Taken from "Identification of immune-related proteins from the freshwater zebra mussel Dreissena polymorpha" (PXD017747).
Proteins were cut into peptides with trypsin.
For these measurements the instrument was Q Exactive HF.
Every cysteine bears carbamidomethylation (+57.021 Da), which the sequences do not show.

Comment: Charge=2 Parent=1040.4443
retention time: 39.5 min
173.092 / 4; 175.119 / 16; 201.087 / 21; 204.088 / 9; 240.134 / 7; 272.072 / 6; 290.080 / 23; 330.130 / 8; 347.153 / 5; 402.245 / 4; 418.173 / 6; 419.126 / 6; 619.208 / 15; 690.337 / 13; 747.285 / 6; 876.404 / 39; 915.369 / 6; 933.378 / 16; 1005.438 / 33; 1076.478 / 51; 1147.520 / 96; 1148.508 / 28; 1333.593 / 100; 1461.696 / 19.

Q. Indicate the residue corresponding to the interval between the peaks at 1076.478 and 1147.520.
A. It works out to 71.042, which fits alanine (A) (residue mass 71.037).

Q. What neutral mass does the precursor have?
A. 2078.874 Da; that is (m/z − 1.00728) times 2.

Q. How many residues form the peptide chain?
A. Residue count: 17.

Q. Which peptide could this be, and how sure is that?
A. AEECEKWAAEGECQINR (prob. 99%)

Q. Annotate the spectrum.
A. a2 = 173.092, y1 = 175.119, b2 = 201.087, internal EC-H2O = 272.072, internal EC = 290.080, b3 = 330.130, y3 = 402.245, internal CEK = 418.173, internal EEC = 419.126, b5 = 619.208, y5 = 690.337, y7 = 876.404, b7-H2O = 915.369, b7 = 933.378, y8 = 1005.438, y9 = 1076.478, y10 = 1147.520, y11 = 1333.593, y12 = 1461.696

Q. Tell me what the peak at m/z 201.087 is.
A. The signal at m/z 201.087 is annotated b2: the first 2 residues (AE), charge 1+.

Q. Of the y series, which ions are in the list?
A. y1, y3, y5, y7, y8, y9, y10, y11 and y12.

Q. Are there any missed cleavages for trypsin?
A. Yes, 1: after K6.